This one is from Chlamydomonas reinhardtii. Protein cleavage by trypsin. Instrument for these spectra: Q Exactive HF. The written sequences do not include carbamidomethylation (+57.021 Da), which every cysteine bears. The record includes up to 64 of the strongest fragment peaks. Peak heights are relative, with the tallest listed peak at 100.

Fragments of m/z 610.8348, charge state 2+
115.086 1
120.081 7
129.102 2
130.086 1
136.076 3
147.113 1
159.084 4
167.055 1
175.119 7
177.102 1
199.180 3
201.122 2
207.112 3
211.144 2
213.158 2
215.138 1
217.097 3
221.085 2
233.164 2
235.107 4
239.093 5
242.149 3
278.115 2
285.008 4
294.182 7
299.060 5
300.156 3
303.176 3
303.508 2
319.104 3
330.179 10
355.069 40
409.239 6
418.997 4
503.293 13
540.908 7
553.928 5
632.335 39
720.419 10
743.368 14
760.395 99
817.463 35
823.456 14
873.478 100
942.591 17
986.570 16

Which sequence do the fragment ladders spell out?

In neutral form, the 2+ precursor at m/z 610.8348 has a mass of 1219.655 Da.

From a start of water plus a proton (19.018), the y ions read from the C-terminal end:
y1 175.119: +156.101 = R
y2 303.176: +128.057 = Q
y4 503.293: +200.117 = perhaps L/I + S, or T + V (order unknown)
y5 632.335: +129.042 = E
y6 760.395: +128.060 = Q
y7 873.478: +113.083 = L/I
y8 986.570: +113.092 = L/I
Between the last y ion and the whole peptide (MH+): 234.09 = perhaps A + Y, or F + S, or H + P (order unknown)

Together the steps give <234.09>LLQE<200.117>QR, with each open stretch written as its mass. L is written for L/I.

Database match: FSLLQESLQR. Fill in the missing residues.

234.09 = FS (calculated 234.100)
200.117 = SL (calculated 200.116)
Calculated mass 1219.656 Da; observed 1219.655 Da.

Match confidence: confident
Peaks accounted for:
- 873.48: y7
- 760.40: y6
- 632.34: y5
- 986.57: y8
- 743.37: y6-17
- 503.29: y4
- 330.18: b3-18
- 175.12: y1
- 120.08: imm(F)
- 235.11: b2
- 207.11: a2
- 217.10: b2-18
- 303.18: y2
- 242.15: internal LQ
- 201.12: internal SL